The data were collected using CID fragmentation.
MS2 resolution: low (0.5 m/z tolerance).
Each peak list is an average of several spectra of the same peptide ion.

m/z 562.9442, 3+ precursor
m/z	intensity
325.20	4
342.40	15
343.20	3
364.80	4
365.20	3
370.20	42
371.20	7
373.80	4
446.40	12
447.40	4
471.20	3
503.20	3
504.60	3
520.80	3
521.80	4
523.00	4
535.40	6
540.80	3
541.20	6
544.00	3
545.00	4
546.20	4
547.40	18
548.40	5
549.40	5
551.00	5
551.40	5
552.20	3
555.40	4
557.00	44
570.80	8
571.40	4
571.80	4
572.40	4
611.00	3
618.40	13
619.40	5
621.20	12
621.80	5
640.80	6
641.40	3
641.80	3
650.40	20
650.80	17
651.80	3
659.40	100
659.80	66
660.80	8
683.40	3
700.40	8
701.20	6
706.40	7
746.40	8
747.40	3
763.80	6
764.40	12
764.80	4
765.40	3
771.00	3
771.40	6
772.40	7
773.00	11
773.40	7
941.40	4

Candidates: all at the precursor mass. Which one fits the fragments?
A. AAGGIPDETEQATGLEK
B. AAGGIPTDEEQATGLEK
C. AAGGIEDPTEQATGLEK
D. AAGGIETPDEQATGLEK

B = AAGGIPTDEEQATGLEK. Per candidate, the matched b and y ions number 10 for A, 12 for B, 9 for C and 10 for D.

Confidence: 0.99
Assignments: 342.40 [b8++]; 370.20 [b5]; 446.40 [y4]; 447.40 [y4 isotope]; 547.40 [y5]; 548.40 [y5 isotope]; 557.00 [precursor-H2O+++]; 570.80 [b12++]; 618.40 [y6]; 619.40 [y6 isotope]; 621.20 [b13++]; 650.80 [y12-NH3++ or y12-H2O++]; 659.40 [y12++]; 683.40 [b8]; 746.40 [y7]; 747.40 [y7 isotope]; 773.00 [y15++]; 941.40 [b10]